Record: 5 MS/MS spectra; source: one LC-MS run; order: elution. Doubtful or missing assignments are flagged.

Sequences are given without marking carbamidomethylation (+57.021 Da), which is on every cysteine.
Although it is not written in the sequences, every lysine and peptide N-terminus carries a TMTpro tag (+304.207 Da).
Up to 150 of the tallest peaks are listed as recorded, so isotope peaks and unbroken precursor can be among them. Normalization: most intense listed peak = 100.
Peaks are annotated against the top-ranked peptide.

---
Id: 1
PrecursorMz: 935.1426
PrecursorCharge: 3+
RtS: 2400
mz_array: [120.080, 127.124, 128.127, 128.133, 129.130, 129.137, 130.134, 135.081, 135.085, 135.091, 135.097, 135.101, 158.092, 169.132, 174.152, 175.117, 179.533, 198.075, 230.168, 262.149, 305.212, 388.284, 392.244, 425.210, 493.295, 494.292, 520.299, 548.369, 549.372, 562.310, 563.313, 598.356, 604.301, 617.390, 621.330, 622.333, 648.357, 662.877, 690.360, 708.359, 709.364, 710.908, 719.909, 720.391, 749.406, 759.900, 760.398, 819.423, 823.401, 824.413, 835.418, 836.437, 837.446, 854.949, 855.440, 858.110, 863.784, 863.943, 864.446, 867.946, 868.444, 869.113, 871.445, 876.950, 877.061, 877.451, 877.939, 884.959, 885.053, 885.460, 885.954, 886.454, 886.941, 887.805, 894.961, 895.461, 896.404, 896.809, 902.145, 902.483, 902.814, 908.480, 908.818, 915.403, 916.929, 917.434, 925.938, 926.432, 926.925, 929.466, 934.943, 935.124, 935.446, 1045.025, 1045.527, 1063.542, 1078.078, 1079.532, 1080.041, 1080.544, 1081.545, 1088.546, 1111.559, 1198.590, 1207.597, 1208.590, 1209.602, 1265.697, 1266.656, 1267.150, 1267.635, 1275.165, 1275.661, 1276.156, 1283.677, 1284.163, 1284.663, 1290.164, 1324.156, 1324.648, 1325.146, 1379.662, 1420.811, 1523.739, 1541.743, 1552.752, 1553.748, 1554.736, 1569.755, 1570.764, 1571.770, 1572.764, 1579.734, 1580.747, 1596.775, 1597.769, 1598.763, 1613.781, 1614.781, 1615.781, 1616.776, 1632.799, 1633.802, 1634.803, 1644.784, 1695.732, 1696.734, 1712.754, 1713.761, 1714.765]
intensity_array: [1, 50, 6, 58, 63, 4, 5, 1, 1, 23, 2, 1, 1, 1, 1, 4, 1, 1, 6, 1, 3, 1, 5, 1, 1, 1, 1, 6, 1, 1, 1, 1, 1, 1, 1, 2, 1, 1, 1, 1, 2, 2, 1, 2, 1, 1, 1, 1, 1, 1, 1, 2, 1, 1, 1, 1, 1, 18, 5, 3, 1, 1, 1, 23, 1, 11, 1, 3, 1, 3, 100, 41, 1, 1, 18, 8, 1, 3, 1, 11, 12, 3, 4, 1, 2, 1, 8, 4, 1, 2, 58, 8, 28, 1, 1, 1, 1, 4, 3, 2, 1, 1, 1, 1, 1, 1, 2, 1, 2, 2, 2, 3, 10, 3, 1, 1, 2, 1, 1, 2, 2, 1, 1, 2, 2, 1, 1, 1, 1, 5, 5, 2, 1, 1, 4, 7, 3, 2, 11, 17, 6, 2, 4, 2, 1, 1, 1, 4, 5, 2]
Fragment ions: y2 = 548.369, y7(2+) = 759.900, b1 = 392.244, b2 = 520.299, b3 = 648.357, b4 = 749.406, b5 = 836.437, b7 = 1111.559, b8 = 1198.590, b13(2+) = 1045.025, y3-98 = 617.390, y7-98 = 1420.811, y7-98(2+) = 710.908, b14-98(2+) = 1079.532, precursor-98(3+) = 902.483, precursor-17(3+) = 929.466, Imm-F = 120.080, tag ion = 305.212, reporter ion = 127.124, reporter ion = 128.127, reporter ion = 128.133, reporter ion = 129.130, reporter ion = 129.137, reporter ion = 130.134, y2 iso1 = 549.372, y7(2+) iso1 = 760.398, b5 iso1 = 837.446, precursor-98(3+) iso1 = 902.814, b13(2+) iso1 = 1045.527, b14-98(2+) iso1 = 1080.041, b14-98(2+) iso2 = 1080.544
Candidates:
1. SQQTSFQSSPCNKS[Phospho]PK: 90%
Mods: phosphorylation on S14
Mass error: -4.8 ppm
Explained intensity: 31%
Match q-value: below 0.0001

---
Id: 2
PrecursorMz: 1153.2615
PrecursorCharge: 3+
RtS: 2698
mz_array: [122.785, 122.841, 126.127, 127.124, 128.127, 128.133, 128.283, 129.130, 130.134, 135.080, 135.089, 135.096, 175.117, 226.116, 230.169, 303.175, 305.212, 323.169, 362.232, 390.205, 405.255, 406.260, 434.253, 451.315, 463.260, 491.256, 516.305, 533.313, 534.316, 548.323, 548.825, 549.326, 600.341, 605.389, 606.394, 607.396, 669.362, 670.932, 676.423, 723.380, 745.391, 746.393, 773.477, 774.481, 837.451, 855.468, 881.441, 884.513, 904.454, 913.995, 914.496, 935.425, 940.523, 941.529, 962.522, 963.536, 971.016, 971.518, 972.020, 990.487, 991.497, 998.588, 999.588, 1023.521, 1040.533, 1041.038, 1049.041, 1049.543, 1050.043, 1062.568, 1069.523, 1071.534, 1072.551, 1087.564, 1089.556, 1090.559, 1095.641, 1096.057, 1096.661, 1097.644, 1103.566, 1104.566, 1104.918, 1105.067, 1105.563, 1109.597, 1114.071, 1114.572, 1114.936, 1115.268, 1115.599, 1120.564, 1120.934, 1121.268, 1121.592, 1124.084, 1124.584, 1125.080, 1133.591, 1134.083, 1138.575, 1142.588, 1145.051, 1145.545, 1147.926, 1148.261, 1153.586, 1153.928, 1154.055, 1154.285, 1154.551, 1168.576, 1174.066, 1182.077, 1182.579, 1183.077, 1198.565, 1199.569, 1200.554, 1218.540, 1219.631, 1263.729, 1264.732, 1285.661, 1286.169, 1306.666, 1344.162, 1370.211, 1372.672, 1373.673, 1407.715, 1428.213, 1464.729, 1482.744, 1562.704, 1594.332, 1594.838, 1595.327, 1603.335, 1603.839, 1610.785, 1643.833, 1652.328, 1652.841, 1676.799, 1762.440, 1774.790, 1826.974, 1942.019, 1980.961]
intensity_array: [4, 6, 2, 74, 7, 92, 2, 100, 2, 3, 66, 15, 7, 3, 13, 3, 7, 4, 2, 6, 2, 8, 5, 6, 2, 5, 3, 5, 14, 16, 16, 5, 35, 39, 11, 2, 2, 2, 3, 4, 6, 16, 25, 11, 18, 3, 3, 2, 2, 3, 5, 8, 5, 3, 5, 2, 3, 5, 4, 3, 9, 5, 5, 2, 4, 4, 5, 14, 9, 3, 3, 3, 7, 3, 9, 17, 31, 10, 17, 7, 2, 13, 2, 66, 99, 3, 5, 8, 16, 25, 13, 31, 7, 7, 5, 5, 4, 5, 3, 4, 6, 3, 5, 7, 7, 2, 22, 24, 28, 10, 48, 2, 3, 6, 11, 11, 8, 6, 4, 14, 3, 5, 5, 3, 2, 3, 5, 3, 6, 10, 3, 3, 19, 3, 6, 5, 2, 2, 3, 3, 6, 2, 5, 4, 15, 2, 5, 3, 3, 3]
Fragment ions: y1 = 451.315, y3 = 605.389, y4 = 676.423, y5 = 773.477, y7 = 998.588, y8 = 1095.641, y8(2+) = 548.323, y10 = 1263.729, b1 = 434.253, b4 = 723.380, b6 = 881.441, b8 = 1069.523, b9 = 1198.565, b12 = 1826.974, b12(2+) = 913.995, b13(2+) = 971.016, b17(2+) = 1182.077, y6-17 = 884.513, b15-98(2+) = 1049.041, a1 = 406.260, APG internal = 226.116, PPQ internal = 323.169, PAPPQ internal = 491.256, tag ion = 305.212, reporter ion = 126.127, reporter ion = 127.124, reporter ion = 128.127, reporter ion = 128.133, reporter ion = 129.130, reporter ion = 130.134, y8(2+) iso1 = 548.825, y8(2+) iso2 = 549.326, y3 iso1 = 606.394, y3 iso2 = 607.396, y5 iso1 = 774.481, b12(2+) iso1 = 914.496, b13(2+) iso1 = 971.518, b13(2+) iso2 = 972.020, y7 iso1 = 999.588, b17(2+) iso1 = 1182.579, b17(2+) iso2 = 1183.077, b9 iso1 = 1199.569, y10 iso1 = 1264.732
Candidates:
1. ETTSGTSTEPVKNSS[Phospho]PAPPQPAPGK: 80%
2. ETTSGTSTEPVKNS[Phospho]SPAPPQPAPGK: 15%

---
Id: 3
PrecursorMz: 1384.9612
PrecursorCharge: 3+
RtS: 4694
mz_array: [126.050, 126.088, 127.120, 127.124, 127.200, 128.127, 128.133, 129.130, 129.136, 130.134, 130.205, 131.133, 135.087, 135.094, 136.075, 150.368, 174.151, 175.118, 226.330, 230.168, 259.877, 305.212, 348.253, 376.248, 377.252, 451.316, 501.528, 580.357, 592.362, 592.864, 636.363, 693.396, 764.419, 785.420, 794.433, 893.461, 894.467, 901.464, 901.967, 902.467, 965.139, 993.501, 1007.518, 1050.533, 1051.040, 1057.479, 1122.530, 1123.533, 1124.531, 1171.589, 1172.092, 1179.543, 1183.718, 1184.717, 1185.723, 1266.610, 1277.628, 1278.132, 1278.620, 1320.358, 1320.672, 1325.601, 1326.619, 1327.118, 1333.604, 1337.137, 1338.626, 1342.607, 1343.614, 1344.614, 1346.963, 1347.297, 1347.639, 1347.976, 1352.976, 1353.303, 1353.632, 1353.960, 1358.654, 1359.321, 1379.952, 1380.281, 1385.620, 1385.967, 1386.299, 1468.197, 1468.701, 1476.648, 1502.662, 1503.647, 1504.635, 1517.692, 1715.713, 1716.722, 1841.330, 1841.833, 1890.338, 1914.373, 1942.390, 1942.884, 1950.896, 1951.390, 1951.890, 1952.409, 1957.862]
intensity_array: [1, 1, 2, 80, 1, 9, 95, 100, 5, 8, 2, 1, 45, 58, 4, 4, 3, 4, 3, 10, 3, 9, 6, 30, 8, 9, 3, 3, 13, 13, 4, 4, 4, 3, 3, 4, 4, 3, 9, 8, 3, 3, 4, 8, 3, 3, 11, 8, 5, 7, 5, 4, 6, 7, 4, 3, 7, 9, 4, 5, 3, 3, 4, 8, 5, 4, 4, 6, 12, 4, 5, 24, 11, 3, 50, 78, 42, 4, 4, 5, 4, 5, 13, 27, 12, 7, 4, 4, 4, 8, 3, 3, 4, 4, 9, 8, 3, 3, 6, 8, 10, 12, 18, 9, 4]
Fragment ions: y1 = 451.316, y2 = 580.357, y5 = 1183.718, y5(2+) = 592.362, y7(2+) = 693.396, y11(2+) = 901.464, b1 = 376.248, b3 = 636.363, b4 = 764.419, b5 = 893.461, b7 = 1122.530, b8 = 1179.543, b9 = 1342.607, a1 = 348.253, Imm-Y = 136.075, tag ion = 305.212, reporter ion = 127.120, reporter ion = 127.124, reporter ion = 128.127, reporter ion = 128.133, reporter ion = 129.130, reporter ion = 129.136, reporter ion = 130.134, reporter ion = 131.133, b1 iso1 = 377.252, y5(2+) iso1 = 592.864, b5 iso1 = 894.467, b7 iso1 = 1123.533, b7 iso2 = 1124.531, y5 iso1 = 1184.717, y5 iso2 = 1185.723
Candidates:
1. APYQENDGYCPDLELS[Phospho]DSEAESDGNKEK: 75%
2. APYQENDGYCPDLELSDS[Phospho]EAESDGNKEK: 15%
3. APYQENDGYCPDLELSDSEAES[Phospho]DGNKEK: 5%

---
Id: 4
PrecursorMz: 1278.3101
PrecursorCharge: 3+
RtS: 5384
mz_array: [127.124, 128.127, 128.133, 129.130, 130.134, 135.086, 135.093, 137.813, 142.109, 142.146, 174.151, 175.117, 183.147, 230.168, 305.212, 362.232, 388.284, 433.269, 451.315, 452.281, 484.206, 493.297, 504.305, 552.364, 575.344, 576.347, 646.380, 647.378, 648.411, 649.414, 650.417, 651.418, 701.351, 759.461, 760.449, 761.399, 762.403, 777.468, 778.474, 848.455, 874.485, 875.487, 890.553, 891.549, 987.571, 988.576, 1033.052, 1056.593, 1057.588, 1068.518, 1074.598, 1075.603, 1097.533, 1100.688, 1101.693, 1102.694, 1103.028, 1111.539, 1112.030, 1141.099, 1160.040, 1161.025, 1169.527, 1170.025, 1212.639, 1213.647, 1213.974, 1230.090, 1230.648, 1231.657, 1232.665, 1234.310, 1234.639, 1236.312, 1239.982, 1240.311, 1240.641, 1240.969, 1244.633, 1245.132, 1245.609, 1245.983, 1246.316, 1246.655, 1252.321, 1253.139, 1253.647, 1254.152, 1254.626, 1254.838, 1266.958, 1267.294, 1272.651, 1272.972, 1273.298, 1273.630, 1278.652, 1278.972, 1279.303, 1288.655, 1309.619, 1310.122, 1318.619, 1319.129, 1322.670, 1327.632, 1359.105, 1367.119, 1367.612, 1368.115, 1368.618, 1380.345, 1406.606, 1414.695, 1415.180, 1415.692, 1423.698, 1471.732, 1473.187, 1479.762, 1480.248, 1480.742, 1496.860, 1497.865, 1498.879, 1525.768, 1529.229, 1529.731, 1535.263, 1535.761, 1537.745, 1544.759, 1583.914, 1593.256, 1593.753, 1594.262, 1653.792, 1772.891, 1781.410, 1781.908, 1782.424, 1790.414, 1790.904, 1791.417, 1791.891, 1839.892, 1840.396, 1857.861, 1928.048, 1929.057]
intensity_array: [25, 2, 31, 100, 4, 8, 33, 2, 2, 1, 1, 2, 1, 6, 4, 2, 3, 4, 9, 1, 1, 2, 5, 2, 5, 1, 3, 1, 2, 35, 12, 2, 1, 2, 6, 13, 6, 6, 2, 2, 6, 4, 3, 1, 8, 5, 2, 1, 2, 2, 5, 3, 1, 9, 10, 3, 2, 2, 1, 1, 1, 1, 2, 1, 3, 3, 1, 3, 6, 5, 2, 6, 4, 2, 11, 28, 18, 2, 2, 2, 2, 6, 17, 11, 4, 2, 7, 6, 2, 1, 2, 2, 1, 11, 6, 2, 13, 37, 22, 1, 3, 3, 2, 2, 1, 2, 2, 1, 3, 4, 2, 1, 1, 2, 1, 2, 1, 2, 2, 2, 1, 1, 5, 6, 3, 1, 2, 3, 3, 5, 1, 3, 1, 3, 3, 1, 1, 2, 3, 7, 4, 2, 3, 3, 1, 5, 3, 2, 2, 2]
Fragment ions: y1 = 451.315, y2 = 552.364, y3 = 649.414, y4 = 777.468, y5 = 890.553, y7 = 1100.688, y12 = 1496.860, y22(2+) = 1253.139, b1 = 362.232, b2 = 433.269, b3 = 504.305, b4 = 575.344, b5 = 646.380, b6 = 761.399, b7 = 874.485, b8 = 987.571, b9 = 1074.598, b26(2+) = 1367.119, y4-18 = 759.461, y4-17 = 760.449, y22-17(2+) = 1244.633, y23-18(2+) = 1327.632, b9-18 = 1056.593, b11-98 = 1230.648, QPLL internal = 452.281, tag ion = 305.212, reporter ion = 127.124, reporter ion = 128.127, reporter ion = 128.133, reporter ion = 129.130, reporter ion = 130.134, b4 iso1 = 576.347, b5 iso1 = 647.378, y3 iso1 = 650.417, y3 iso2 = 651.418, b6 iso1 = 762.403, y4 iso1 = 778.474, b7 iso1 = 875.487, y5 iso1 = 891.549, b8 iso1 = 988.576, b9 iso1 = 1075.603, y7 iso1 = 1101.693, y7 iso2 = 1102.694, b11-98 iso1 = 1231.657, b11-98 iso2 = 1232.665, y22-17(2+) iso1 = 1245.132, b26(2+) iso1 = 1367.612, b26(2+) iso2 = 1368.115, b26(2+) iso3 = 1368.618, y12 iso1 = 1497.865, y12 iso2 = 1498.879
Candidates:
1. GAAAADLLSSS[Phospho]PESQHGGTQSPGGGQPLLQPTK: 85%
2. GAAAADLLSS[Phospho]SPESQHGGTQSPGGGQPLLQPTK: 5%
Mods: phosphorylation on S11
Mass error: -5.3 ppm
Explained intensity: 48%

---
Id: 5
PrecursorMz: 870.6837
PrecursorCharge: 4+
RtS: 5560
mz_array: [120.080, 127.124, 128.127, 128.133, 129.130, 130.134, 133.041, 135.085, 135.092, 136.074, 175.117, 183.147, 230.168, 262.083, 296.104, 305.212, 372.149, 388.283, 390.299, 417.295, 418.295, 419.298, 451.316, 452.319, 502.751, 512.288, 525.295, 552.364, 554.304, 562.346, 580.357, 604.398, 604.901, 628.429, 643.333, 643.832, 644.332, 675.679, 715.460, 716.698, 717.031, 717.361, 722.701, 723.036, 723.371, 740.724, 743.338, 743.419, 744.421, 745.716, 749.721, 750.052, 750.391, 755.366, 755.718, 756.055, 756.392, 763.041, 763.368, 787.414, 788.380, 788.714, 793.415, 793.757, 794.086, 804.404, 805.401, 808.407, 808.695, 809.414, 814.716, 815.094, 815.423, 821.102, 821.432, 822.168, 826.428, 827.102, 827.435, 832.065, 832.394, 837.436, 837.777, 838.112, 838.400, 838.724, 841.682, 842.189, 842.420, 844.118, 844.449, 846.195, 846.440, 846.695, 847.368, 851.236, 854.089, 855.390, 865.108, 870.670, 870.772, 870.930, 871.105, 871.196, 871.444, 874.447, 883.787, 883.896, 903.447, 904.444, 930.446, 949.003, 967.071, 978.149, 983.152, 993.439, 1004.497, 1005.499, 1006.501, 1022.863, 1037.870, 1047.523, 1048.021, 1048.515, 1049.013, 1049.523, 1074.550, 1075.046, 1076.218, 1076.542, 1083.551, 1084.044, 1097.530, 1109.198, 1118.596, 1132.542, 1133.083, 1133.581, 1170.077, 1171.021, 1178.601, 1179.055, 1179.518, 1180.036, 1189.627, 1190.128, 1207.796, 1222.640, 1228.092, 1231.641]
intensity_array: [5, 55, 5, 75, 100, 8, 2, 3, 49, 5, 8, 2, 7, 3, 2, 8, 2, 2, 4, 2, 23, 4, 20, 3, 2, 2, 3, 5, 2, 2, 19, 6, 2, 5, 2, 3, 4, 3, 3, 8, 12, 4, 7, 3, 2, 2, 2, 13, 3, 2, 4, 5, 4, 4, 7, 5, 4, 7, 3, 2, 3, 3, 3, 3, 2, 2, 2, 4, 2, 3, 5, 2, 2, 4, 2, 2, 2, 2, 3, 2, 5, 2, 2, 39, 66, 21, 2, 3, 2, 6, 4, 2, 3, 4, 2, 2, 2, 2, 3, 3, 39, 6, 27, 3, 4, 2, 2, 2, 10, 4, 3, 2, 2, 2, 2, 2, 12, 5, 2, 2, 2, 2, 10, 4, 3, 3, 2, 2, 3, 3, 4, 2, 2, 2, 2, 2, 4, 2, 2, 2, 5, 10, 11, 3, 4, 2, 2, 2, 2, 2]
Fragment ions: y1 = 451.316, y2 = 580.357, y3 = 743.419, y4 = 903.447, y5 = 1004.497, y5(2+) = 502.751, y12(2+) = 930.446, b1 = 418.295, b3 = 628.429, b4 = 715.460, b17(2+) = 1132.542, b17(3+) = 755.366, b18(3+) = 788.380, y2-18 = 562.346, b17-98(2+) = 1083.551, b18-98(2+) = 1133.083, b19-98(2+) = 1189.627, a1 = 390.299, precursor-98(4+) = 846.195, Imm-C(cam) = 133.041, Imm-Y = 136.074, tag ion = 305.212, reporter ion = 127.124, reporter ion = 128.127, reporter ion = 128.133, reporter ion = 129.130, reporter ion = 130.134, b1 iso1 = 419.298, y1 iso1 = 452.319, y3 iso1 = 744.421, b18(3+) iso1 = 788.714, precursor-98(4+) iso1 = 846.440, precursor-98(4+) iso2 = 846.695, y4 iso1 = 904.444, y5 iso1 = 1005.499, y5 iso2 = 1006.501, b17-98(2+) iso1 = 1084.044, b18-98(2+) iso1 = 1133.581, b19-98(2+) iso1 = 1190.128
Candidates:
1. LPISS[Phospho]STSNLHVDREQDVITCYEK: 35%
2. LPISSS[Phospho]TSNLHVDREQDVITCYEK: 25%
3. LPISSSTS[Phospho]NLHVDREQDVITCYEK: 20%
4. LPISSST[Phospho]SNLHVDREQDVITCYEK: 10%

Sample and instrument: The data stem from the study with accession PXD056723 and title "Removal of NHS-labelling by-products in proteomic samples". The study covers Homo sapiens and Bos taurus. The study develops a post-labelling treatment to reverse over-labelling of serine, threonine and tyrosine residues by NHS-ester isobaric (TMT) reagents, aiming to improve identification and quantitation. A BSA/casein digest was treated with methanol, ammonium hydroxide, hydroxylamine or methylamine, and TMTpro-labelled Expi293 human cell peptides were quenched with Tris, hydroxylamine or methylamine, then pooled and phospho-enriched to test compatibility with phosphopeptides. Experimental condition: strain: Expi293; material: cell line tryptic peptides; treatment: pooled quench conditions; extract: phosphopeptide enriched (Zr IMAC); pooled channels: Tris, hydroxylamine, methylamine quench. The digesting enzyme was trypsin. The peptide ions were fragmented by HCD; the mass spectrometer was Orbitrap Ascend.